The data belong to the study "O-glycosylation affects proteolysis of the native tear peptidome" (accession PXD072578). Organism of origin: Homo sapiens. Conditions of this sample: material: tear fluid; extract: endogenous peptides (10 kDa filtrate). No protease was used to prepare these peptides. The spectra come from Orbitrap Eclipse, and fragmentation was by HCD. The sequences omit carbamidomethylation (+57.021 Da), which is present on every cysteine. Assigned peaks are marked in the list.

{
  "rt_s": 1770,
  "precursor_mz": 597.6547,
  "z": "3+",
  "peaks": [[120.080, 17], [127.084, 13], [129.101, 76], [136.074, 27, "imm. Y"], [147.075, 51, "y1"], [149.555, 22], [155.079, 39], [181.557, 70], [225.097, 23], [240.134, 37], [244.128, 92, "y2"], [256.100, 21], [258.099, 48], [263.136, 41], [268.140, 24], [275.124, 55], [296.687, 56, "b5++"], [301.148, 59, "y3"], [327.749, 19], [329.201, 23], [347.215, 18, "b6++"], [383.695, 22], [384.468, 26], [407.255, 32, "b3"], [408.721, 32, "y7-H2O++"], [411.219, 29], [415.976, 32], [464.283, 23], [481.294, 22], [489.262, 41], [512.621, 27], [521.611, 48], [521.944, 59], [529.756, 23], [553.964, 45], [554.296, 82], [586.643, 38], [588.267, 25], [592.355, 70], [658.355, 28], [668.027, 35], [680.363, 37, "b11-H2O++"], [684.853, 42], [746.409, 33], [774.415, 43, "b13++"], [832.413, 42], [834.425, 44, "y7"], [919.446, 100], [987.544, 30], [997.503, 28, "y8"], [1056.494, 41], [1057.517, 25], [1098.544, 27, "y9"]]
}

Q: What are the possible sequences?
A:
#1 RLHGKTTYEKYLGPQ [confident]

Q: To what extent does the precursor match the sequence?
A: With a calculated m/z of 597.6564, the error comes to -2.9 ppm.

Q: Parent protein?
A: Lactotransferrin (LTF, P02788), residues 671 to 685.

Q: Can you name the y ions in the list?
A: y1, y2, y3, y7, y8 and y9.